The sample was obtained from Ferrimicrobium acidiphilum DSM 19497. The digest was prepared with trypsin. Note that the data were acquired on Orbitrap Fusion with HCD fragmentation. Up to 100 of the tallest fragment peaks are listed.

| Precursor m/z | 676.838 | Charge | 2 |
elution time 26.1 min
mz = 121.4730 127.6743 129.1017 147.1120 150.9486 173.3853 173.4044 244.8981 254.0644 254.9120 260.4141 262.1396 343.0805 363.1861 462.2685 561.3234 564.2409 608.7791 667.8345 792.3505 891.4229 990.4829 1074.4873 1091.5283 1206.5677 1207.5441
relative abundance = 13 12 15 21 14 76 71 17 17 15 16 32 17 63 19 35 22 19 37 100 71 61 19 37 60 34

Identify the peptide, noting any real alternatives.
YREDLDVVTDK
Chance of being right: 99%

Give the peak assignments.
b6 (792.3505), b7 (891.4229), y3 (363.1861), b8 (990.4829), b10 (1206.5677), prec-H2O++ (667.8345), b9 (1091.5283), y5 (561.3234), y2 (262.1396), b4 (564.2409), y1 (147.1120), y1-H2O (129.1017)

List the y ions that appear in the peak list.
y1, y2, y3 and y5.

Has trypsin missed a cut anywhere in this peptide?
Missed after R2; count 1.

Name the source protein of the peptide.
AAA domain (Dynein-like subfamily) (FEAC_10670, A0A0D8FXY4), residues 277 to 287.